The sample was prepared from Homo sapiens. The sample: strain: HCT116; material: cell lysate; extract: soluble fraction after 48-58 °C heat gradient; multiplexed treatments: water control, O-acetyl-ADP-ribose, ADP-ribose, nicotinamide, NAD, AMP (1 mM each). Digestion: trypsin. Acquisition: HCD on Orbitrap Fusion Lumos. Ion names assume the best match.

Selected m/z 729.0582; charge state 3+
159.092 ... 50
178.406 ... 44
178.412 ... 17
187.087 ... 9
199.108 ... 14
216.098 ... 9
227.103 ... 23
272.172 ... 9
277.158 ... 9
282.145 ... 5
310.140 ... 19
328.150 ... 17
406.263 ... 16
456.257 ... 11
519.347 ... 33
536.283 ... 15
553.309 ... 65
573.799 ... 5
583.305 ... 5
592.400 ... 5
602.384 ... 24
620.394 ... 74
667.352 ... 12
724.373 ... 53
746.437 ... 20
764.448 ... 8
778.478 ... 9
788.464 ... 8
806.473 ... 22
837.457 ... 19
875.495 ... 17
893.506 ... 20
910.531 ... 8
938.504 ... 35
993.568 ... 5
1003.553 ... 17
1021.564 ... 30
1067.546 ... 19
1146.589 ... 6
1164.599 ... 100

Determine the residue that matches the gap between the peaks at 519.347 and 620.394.
Subtraction gives 101.047, which matches the residue mass of threonine (T) (101.048).

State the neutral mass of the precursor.
Computed: 2184.153 Da. Method: (m/z − 1.00728) × 3.

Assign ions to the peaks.
y2 +PR 272.172
y4 +PS 456.257
y5 +P 553.309
y5++ 277.158
y6 +N 667.352
y7 +G 724.373
y8 +L 837.457
y9 +T 938.504
y10 +E 1067.546
y11 +P 1164.599
b1 +(+304.21)-T 406.263
b2 +L 519.347
b3 +T 620.394
b4 +W 806.473
b5 +S 893.506
b6 +Q 1021.564
y5-NH3 536.283
y11-H2O 1146.589
y11-H2O++ 573.799
b3-H2O 602.384
b4-H2O 788.464
b5-H2O 875.495
b6-H2O 1003.553
a3 592.400
a4 778.478
a6 993.568
int PE-CO 199.108
int SQ 216.098
int PE 227.103
int PPS 282.145
int PET-H2O 310.140
int PET 328.150
imm. W 159.092

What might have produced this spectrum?
(+304.21)-TLTWSQPETLGNPPSPR 0.99

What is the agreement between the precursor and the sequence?
By calculation the m/z is 729.0573, which means an error of +1.3 ppm.